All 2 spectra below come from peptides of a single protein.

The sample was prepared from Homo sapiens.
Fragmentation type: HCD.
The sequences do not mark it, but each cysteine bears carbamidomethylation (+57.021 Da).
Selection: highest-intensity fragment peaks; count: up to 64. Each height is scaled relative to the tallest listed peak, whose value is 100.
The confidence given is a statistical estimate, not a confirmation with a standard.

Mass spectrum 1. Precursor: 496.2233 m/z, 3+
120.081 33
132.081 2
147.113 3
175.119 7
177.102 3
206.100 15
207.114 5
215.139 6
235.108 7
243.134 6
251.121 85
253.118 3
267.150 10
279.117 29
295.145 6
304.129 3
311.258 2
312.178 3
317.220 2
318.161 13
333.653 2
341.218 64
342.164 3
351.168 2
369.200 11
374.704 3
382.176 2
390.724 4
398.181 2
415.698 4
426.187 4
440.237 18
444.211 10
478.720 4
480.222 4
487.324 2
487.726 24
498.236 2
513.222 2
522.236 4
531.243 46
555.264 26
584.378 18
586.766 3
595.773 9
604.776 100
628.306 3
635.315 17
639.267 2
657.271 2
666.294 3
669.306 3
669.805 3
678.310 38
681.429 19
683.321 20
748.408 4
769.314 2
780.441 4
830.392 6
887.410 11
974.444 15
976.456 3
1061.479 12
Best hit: MFFSSGFQDAGHR (prob. 99%)
Ions assigned: 175.119 y1 +R; 312.178 y2 +H; 369.200 y3 +G; 440.237 y4 +A; 555.264 y5 +D; 683.321 y6 +Q; 342.164 y6^2; 830.392 y7 +F; 415.698 y7^2; 887.410 y8 +G; 444.211 y8^2; 974.444 y9 +S; 487.726 y9^2; 1061.479 y10 +S; 531.243 y10^2; 604.776 y11^2 +F; 678.310 y12^2 +F; 279.117 b2 +MF; 426.187 b3 +F; 513.222 b4 +S; 657.271 b6 +SG; 666.294 y6-NH3; 333.653 y6-NH3^2; 478.720 y9-H2O^2; 522.236 y10-H2O^2; 595.773 y11-H2O^2; 669.306 y12-H2O^2; 251.121 a2; 207.114 internal-FS-CO; 235.108 internal-FS; 267.150 internal-FF-CO; 295.145 internal-FF; 382.176 internal-FFS; 120.081 imm(F); 669.805 y12-H2O^2 M+1

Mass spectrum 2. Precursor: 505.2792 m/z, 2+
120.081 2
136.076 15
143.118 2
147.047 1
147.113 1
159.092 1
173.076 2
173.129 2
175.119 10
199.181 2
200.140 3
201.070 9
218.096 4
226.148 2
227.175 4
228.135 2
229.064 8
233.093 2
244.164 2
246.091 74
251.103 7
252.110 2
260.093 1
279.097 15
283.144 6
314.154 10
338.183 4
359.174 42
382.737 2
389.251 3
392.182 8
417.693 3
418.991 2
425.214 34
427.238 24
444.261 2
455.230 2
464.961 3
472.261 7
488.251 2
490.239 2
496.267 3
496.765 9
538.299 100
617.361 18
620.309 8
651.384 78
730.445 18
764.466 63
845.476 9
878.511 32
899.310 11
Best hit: MNLLLSYR (prob. 99%)
Ions assigned: 175.119 y1 +R; 338.183 y2 +Y; 425.214 y3 +S; 538.299 y4 +L; 651.384 y5 +L; 764.466 y6 +L; 382.737 y6^2; 878.511 y7 +N; 246.091 b2 +MN; 359.174 b3 +L; 472.261 b4 +L; 229.064 b2-NH3; 455.230 b4-NH3; 218.096 a2; 444.261 a4; 496.765 precursor-NH3^2; 199.181 internal-LL-CO; 200.140 internal-NL-CO; 227.175 internal-LL; 228.135 internal-NL; 233.093 internal-SY-H2O; 251.103 internal-SY; 136.076 imm(Y)

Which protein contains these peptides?
Mitogen-activated protein kinase kinase kinase 6 (MAP3K6, O95382).

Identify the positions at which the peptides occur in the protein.
MNLLLSYR (278-285), MFFSSGFQDAGHR (363-375).

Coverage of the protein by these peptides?
The coverage comes to 21 of 1288 residues, or 2%.